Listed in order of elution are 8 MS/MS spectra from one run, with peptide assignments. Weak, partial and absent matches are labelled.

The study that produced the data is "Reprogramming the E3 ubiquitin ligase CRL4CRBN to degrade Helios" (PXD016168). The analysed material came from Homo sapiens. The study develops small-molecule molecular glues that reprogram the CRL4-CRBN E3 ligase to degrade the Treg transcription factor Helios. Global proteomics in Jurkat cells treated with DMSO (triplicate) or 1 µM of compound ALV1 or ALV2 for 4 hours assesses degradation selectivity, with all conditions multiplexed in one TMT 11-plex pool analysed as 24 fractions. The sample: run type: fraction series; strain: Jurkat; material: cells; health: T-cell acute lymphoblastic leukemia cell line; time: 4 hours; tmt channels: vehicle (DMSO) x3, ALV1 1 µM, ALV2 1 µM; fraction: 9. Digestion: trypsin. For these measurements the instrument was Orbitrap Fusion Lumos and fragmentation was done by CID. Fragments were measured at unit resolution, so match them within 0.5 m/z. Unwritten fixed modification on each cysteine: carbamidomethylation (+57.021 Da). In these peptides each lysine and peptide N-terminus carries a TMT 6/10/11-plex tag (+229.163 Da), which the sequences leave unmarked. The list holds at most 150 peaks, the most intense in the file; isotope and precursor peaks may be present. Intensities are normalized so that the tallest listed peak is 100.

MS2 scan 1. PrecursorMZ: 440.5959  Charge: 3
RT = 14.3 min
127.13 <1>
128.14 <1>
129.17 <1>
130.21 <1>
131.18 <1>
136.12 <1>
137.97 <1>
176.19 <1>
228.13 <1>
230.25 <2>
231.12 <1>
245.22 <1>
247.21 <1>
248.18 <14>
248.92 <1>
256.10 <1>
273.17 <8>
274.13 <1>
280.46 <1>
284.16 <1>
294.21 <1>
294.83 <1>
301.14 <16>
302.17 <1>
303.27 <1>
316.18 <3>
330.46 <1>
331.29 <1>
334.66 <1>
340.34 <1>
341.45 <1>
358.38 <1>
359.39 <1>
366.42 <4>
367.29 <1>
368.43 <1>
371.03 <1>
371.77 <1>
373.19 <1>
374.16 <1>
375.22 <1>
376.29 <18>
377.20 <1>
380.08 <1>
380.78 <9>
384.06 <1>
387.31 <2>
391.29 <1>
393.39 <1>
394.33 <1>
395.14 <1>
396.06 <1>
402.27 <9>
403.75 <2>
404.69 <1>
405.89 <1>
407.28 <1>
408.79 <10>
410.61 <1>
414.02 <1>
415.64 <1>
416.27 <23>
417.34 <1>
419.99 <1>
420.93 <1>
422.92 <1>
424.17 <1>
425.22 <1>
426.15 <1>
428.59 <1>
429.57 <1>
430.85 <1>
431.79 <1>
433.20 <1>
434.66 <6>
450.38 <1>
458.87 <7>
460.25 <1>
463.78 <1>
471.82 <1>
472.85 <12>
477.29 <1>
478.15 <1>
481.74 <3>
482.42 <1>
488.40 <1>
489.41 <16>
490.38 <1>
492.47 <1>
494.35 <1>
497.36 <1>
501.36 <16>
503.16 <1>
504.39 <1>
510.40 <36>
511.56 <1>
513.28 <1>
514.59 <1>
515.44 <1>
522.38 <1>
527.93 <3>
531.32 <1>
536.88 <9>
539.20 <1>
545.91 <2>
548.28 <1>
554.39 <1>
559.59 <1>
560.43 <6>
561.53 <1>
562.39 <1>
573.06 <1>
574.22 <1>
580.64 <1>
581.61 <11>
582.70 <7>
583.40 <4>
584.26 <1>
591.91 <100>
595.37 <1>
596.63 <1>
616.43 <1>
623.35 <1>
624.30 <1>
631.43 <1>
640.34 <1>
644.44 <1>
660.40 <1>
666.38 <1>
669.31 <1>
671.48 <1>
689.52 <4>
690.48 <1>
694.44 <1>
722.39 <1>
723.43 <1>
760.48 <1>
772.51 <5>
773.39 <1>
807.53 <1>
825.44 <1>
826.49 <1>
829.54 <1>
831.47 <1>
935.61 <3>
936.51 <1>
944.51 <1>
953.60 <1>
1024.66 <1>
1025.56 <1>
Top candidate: HYTEAIK - more likely than not, 80%; AMQEALAK - less likely, 15%
Explained peaks under the best match: y1 at 376.29; y2 at 489.41; y3 at 560.43; y4 at 689.52; b3++ at 316.18; b4++ at 380.78; b5++ at 416.27; b6++ at 472.85; y5-H2O at 772.51; y6-H2O at 935.61; parent-H2O+++ at 434.66; y1 isotope at 377.20; y2 isotope at 490.38; y3 isotope at 561.53; y4 isotope at 690.48; y5-H2O isotope at 773.39; y6-H2O isotope at 936.51

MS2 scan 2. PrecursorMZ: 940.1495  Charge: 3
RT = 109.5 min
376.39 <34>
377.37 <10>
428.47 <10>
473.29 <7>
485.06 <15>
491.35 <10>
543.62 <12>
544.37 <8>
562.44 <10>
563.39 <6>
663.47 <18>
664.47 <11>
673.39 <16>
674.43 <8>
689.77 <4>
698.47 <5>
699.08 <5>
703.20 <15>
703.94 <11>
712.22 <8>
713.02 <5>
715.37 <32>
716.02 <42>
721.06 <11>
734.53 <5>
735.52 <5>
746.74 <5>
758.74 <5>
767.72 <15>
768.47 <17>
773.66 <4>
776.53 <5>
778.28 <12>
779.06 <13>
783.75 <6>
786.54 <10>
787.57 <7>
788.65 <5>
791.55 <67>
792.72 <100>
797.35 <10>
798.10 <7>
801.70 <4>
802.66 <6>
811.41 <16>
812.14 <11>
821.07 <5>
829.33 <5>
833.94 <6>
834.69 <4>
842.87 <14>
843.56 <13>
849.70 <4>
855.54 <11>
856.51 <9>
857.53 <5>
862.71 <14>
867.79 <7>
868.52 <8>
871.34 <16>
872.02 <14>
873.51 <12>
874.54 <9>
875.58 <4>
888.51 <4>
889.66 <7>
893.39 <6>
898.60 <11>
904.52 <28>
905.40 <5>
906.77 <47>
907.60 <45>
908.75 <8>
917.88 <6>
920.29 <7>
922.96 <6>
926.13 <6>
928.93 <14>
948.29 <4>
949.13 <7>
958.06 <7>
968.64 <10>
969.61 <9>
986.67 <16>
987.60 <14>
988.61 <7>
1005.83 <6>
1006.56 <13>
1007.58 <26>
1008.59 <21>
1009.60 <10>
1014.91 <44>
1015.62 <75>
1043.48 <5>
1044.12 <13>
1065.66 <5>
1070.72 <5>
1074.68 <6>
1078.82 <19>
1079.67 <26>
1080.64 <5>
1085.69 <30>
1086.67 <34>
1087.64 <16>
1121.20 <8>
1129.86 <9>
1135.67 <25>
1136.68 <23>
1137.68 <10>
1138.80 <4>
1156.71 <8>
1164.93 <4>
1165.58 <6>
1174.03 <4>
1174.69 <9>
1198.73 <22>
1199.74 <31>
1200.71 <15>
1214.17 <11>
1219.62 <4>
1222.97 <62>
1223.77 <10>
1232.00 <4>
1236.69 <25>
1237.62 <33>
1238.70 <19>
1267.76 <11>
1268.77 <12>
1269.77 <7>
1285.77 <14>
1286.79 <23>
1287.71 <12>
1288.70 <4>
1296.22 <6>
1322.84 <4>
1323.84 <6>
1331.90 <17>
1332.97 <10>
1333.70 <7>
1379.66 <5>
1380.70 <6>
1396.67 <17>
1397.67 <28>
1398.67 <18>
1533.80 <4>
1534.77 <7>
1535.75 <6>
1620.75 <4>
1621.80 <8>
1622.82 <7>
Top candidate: NEAELSLVLSHCTGATDGATADK - almost certain, 99%
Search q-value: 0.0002
Explained peaks: y1 at 376.39; y2 at 491.35; y3 at 562.44; y4 at 663.47; y5 at 734.53; y6 at 791.55; y8 at 1007.58; y10 at 1135.67; y11 at 1236.69; y12 at 1396.67; y12++ at 699.08; y13 at 1533.80; y13++ at 767.72; y14 at 1620.75; y19+++ at 716.02; b2 at 473.29; b3 at 544.37; b4 at 673.39; b5 at 786.54; b6 at 873.51; b7 at 986.67; b8 at 1085.69; b9 at 1198.73; b10 at 1285.77; b11++ at 712.22; b14++ at 871.34; b15++ at 906.77; b17++ at 1014.91; b19++ at 1078.82; y7-H2O at 888.51; b5-H2O at 768.47; b6-H2O at 855.54; b7-H2O at 968.64; b10-H2O at 1267.76; b10-NH3 at 1268.77; y1 isotope at 377.37; b4 isotope at 674.43; b6 isotope at 874.54; y8 isotope at 1008.59; b10-NH3 isotope at 1269.77

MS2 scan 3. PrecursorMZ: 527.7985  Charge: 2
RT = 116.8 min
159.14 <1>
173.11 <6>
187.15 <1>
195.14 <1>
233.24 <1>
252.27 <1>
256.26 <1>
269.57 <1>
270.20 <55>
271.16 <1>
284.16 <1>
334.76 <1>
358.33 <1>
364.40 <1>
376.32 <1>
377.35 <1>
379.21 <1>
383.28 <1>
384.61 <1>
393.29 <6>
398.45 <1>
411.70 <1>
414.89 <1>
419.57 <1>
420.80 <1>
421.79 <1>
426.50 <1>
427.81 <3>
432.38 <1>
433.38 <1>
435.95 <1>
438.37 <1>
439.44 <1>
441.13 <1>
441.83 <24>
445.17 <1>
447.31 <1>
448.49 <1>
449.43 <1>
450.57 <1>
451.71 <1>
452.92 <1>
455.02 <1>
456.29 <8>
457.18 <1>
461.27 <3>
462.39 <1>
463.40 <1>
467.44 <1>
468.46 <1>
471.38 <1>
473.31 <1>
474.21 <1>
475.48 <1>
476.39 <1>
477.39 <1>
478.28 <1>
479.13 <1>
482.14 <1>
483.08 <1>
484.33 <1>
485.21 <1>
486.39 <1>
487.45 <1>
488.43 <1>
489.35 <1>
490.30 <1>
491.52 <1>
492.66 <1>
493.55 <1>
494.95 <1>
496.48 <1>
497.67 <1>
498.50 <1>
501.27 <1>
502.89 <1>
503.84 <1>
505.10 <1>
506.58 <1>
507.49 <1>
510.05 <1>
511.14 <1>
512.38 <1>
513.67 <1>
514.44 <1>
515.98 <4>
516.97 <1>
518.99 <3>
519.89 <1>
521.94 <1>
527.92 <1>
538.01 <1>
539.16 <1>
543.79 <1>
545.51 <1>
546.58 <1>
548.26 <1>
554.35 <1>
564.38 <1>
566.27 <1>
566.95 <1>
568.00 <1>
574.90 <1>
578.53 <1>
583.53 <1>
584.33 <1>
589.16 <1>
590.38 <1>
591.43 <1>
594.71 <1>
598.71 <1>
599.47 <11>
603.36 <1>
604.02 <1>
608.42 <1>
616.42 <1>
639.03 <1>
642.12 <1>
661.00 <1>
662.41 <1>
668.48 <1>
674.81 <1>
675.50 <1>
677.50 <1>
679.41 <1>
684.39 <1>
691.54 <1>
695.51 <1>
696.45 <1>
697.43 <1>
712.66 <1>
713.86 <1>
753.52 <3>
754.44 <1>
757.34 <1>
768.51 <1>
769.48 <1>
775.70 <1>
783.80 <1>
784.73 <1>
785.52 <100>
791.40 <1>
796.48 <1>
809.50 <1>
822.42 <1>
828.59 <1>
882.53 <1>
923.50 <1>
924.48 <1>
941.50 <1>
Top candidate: QLQWPPG - almost certain, 99%
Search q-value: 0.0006
Explained peaks: y2 at 173.11; y3 at 270.20; y4 at 456.29; b3 at 599.47; b4 at 785.52; parent-H2O++ at 518.99; y4 isotope at 457.18

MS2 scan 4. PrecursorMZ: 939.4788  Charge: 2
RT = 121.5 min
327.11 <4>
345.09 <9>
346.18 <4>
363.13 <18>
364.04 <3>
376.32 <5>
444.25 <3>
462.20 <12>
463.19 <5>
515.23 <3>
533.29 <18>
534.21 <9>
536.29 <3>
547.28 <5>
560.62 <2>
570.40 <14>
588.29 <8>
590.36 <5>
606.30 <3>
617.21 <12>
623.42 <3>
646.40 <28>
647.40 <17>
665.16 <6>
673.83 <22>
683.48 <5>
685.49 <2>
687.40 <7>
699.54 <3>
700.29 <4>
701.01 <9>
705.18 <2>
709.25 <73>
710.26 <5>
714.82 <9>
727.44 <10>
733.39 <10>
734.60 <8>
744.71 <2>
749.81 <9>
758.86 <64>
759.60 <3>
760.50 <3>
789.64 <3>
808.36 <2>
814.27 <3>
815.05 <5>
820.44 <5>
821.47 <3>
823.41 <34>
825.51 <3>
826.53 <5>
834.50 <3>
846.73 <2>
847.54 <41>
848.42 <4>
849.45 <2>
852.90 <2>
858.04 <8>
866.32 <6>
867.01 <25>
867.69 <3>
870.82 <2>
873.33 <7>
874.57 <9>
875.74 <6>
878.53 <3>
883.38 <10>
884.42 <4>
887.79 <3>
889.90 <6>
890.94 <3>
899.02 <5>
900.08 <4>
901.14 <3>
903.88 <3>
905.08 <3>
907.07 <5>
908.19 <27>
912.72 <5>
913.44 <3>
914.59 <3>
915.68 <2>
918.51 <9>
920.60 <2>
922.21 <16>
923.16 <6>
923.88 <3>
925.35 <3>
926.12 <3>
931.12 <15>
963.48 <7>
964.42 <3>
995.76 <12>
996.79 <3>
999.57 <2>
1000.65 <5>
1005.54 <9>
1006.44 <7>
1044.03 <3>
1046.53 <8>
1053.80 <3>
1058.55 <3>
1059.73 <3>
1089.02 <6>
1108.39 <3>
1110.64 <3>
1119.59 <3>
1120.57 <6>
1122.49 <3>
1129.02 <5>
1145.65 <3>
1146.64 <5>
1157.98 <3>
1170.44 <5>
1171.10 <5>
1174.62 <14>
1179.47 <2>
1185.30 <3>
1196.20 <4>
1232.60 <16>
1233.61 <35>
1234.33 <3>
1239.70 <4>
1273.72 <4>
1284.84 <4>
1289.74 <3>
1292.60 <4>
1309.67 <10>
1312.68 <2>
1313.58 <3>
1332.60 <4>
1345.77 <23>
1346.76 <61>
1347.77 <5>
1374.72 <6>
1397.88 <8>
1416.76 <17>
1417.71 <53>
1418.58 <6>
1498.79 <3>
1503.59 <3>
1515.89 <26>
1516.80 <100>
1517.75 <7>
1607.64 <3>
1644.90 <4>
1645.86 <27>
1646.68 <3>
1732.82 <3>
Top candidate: EGMVSSGQNLLAVESQ - highly likely, 90%
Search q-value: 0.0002
Explained peaks: y3 at 363.13; y4 at 462.20; y5 at 533.29; y10 at 1058.55; y11 at 1145.65; b3 at 547.28; b5 at 733.39; b6 at 820.44; b8 at 1005.54; b9 at 1119.59; b11 at 1345.77; b12 at 1416.76; b13 at 1515.89; b14 at 1644.90; y3-H2O at 345.09; y4-H2O at 444.25; y5-H2O at 515.23; b13-NH3 at 1498.79; y6 or b4 at 646.40; y12 or b10 at 1232.60; y3 isotope at 364.04; y4 isotope at 463.19; b6 isotope at 821.47; b8 isotope at 1006.44

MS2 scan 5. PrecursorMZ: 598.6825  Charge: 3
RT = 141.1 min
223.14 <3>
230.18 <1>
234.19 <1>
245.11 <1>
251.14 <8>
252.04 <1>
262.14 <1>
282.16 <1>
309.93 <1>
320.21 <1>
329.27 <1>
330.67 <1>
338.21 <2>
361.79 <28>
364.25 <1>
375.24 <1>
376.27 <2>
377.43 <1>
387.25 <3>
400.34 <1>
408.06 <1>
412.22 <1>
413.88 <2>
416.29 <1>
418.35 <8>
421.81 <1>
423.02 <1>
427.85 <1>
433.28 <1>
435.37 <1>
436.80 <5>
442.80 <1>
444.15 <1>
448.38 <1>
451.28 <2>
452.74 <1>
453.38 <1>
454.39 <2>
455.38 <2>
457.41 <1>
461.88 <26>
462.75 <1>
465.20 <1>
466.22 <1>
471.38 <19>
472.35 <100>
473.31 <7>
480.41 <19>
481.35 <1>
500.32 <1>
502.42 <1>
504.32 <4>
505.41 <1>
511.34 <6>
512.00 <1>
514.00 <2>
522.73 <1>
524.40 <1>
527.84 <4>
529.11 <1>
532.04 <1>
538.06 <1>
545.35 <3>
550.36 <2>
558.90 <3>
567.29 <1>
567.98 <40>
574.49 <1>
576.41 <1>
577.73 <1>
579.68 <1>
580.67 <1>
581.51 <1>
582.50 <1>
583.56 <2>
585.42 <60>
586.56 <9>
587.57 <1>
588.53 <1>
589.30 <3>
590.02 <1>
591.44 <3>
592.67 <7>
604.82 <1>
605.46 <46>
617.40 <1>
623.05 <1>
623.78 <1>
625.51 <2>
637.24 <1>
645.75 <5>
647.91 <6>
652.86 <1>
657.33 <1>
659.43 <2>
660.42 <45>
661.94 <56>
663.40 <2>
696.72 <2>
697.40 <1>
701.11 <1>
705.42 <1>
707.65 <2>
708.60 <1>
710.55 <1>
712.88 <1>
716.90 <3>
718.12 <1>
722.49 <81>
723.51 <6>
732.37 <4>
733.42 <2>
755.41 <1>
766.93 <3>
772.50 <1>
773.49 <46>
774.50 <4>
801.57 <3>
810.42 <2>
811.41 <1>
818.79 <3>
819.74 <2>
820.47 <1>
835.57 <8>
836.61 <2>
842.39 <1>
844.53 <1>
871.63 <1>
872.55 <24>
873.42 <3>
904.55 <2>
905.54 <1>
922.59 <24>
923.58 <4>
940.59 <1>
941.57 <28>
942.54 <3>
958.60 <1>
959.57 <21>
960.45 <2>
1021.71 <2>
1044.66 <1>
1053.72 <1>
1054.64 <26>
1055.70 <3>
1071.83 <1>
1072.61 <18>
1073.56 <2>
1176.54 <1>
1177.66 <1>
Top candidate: VSEDLVSIHLPLSR - almost certain, 99%
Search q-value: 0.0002
Explained peaks: y4 at 472.35; y5 at 585.42; y6 at 722.49; y6++ at 361.79; y7 at 835.57; y7++ at 418.35; y8 at 922.59; y8++ at 461.88; y9++ at 511.34; y10++ at 567.98; b3 at 545.35; b4 at 660.42; b5 at 773.49; b6 at 872.55; b7 at 959.57; b7++ at 480.41; b8 at 1072.61; b9++ at 605.46; b10++ at 661.94; b12++ at 766.93; y10-H2O++ at 558.90; b7-H2O at 941.57; b7-H2O++ at 471.38; b8-H2O at 1054.64; b8-H2O++ at 527.84; b13-H2O++ at 801.57; y4 isotope at 473.31; y5 isotope at 586.56; y6 isotope at 723.51; b5 isotope at 774.50; y7 isotope at 836.61; b6 isotope at 873.42; y8 isotope at 923.58; b7-H2O isotope at 942.54; b7 isotope at 960.45; b8-H2O isotope at 1055.70; b8 isotope at 1073.56

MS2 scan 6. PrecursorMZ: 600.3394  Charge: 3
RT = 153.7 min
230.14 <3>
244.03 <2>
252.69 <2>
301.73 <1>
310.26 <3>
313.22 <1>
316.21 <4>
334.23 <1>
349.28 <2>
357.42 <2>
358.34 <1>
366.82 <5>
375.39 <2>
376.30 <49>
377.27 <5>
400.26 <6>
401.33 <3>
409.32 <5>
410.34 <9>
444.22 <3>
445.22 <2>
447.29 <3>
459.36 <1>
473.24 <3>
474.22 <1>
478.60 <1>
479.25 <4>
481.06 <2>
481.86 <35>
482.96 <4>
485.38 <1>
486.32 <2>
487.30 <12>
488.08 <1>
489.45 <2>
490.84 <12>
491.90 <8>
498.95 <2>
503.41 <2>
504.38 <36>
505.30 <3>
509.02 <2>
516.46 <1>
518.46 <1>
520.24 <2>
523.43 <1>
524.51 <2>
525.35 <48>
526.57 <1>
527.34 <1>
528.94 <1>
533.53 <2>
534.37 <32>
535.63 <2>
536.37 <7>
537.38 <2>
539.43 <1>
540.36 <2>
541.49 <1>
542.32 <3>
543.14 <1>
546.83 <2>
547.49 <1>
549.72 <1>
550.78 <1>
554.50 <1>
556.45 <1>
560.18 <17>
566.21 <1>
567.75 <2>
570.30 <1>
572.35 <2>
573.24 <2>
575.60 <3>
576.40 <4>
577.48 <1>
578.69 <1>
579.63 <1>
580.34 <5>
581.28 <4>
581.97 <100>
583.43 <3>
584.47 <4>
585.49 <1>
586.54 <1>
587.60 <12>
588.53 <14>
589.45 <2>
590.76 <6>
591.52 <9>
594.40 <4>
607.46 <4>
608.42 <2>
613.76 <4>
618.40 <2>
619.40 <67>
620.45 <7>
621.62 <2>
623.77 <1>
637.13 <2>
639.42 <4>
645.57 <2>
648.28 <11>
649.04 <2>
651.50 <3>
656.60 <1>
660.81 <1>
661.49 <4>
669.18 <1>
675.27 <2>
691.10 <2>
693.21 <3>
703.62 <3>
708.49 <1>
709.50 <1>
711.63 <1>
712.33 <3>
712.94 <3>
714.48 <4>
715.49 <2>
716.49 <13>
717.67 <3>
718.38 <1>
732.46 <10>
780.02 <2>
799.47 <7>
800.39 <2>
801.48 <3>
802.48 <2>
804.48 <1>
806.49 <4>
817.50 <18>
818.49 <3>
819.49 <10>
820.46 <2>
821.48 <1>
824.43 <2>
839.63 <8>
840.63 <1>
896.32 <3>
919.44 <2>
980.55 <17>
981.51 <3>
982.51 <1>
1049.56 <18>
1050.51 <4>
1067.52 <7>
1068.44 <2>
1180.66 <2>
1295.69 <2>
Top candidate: FPEITYSLDQK - almost certain, 99%
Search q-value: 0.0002
Explained peaks: y1 at 376.30; y2 at 504.38; y3 at 619.40; y4 at 732.46; y5 at 819.49; y5++ at 410.34; y7++ at 542.32; b4 at 716.49; b5 at 817.50; b5++ at 409.32; b6 at 980.55; b6++ at 490.84; b7 at 1067.52; b7++ at 534.37; b9++ at 648.28; y2-H2O at 486.32; y2-NH3 at 487.30; y4-H2O at 714.48; b5-H2O at 799.47; b6-H2O++ at 481.86; b7-H2O at 1049.56; b7-H2O++ at 525.35; b8-H2O++ at 581.97; y2 isotope at 505.30; y3 isotope at 620.45; b4 isotope at 717.67; b5-H2O isotope at 800.39; b5 isotope at 818.49; y5 isotope at 820.46; b6 isotope at 981.51; b7-H2O isotope at 1050.51; b7 isotope at 1068.44

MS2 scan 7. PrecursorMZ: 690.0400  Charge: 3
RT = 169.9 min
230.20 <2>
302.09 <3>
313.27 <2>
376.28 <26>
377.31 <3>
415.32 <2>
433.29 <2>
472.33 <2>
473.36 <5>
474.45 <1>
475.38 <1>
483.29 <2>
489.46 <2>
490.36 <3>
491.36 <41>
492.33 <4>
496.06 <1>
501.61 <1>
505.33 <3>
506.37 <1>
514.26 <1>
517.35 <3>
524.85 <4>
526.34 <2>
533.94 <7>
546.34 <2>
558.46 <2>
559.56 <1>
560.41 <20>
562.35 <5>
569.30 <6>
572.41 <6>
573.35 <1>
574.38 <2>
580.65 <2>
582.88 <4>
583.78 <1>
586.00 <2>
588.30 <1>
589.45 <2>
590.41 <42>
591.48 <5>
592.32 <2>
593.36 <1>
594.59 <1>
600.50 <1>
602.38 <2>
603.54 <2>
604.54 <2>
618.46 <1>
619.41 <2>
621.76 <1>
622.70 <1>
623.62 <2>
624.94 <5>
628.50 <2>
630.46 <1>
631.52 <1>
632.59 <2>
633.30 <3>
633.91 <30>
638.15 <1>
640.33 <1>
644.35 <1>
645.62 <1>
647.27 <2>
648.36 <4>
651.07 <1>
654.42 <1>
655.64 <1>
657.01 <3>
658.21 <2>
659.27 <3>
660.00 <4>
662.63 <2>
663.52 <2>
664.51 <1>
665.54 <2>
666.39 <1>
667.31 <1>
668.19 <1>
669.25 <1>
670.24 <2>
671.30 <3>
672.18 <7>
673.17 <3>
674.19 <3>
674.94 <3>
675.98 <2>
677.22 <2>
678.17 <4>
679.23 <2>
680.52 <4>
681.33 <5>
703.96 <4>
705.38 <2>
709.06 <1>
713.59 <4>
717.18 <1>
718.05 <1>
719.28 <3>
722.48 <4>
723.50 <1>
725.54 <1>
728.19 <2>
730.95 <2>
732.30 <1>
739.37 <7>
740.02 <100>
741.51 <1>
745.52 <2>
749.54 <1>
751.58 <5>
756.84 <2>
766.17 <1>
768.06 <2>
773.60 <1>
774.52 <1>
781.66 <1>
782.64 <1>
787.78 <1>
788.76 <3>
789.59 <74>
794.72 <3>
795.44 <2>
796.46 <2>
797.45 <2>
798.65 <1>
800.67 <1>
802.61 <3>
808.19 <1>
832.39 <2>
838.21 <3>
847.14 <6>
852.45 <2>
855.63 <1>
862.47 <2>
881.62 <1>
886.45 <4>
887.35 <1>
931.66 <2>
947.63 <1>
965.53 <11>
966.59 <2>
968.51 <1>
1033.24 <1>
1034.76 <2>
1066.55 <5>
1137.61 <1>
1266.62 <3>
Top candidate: EECFGLTAELVVDK - almost certain, 99%
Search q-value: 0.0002
Explained peaks: y1 at 376.28; y2 at 491.36; y3 at 590.41; y5 at 802.61; b3 at 648.36; b6 at 965.53; b7 at 1066.55; b7++ at 533.94; b8++ at 569.30; b9 at 1266.62; b9++ at 633.91; b11++ at 740.02; b12++ at 789.59; y2-H2O at 473.36; y3-H2O at 572.41; b8-H2O++ at 560.41; y1 isotope at 377.31; y2-H2O isotope at 474.45; y2 isotope at 492.33; y3-H2O isotope at 573.35; y3 isotope at 591.48; b6 isotope at 966.59

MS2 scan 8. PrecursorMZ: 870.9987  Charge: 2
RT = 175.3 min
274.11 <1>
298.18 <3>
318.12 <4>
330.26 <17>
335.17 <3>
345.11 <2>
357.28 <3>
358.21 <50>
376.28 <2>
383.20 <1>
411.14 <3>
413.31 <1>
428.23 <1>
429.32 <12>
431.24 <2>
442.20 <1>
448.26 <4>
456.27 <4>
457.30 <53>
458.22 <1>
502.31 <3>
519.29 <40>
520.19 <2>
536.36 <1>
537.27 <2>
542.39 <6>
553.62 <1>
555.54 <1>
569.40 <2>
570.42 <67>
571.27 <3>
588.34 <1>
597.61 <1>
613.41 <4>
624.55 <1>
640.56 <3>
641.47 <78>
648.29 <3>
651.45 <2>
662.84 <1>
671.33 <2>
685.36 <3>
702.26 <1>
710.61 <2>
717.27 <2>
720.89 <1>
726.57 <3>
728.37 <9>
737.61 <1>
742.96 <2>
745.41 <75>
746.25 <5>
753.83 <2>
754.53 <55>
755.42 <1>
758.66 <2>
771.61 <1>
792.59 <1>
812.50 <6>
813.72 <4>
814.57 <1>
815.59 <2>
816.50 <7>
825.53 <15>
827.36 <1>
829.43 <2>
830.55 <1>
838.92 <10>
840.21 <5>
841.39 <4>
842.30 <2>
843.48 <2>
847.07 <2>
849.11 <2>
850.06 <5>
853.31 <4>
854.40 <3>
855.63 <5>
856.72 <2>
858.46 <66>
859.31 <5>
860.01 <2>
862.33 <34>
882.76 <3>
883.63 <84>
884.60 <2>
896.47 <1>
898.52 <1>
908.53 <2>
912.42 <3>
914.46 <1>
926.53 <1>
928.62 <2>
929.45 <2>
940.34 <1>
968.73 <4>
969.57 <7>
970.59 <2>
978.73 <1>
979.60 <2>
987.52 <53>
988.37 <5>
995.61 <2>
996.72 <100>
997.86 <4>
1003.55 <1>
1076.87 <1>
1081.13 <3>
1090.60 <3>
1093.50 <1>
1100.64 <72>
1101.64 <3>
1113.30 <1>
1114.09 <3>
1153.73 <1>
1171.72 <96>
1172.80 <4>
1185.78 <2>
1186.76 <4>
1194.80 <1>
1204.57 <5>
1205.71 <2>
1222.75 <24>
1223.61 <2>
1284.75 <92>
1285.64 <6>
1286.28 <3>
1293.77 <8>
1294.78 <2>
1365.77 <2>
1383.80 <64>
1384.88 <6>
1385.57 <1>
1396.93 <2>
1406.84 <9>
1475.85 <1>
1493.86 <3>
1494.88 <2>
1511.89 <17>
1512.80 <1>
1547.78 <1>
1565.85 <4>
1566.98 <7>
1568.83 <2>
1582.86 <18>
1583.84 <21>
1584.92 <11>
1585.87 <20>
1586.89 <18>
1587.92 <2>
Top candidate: QVLALELPEALCR - almost certain, 99%
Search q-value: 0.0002
Explained peaks: y2 at 335.17; y3 at 448.26; y4 at 519.29; y5 at 648.29; y6 at 745.41; y7 at 858.46; y8 at 987.52; y9 at 1100.64; y10 at 1171.72; y11 at 1284.75; y12 at 1383.80; b1 at 358.21; b2 at 457.30; b3 at 570.42; b4 at 641.47; b5 at 754.53; b6 at 883.63; b7 at 996.72; b9 at 1222.75; b10 at 1293.77; b11 at 1406.84; b12 at 1566.98; y2-NH3 at 318.12; y3-NH3 at 431.24; y4-NH3 at 502.31; y6-NH3 at 728.37; y8-H2O at 969.57; y12-H2O at 1365.77; a1 at 330.26; a2 at 429.32; a3 at 542.39; a4 at 613.41; a5 at 726.57; a6 at 855.63; parent-H2O++ at 862.33; b2 isotope at 458.22; y4 isotope at 520.19; b3 isotope at 571.27; y6 isotope at 746.25; b5 isotope at 755.42; y7 isotope at 859.31; b6 isotope at 884.60; y8-H2O isotope at 970.59; y8 isotope at 988.37; b7 isotope at 997.86; y9 isotope at 1101.64; y10 isotope at 1172.80; b9 isotope at 1223.61; y11 isotope at 1285.64; b10 isotope at 1294.78; y12 isotope at 1384.88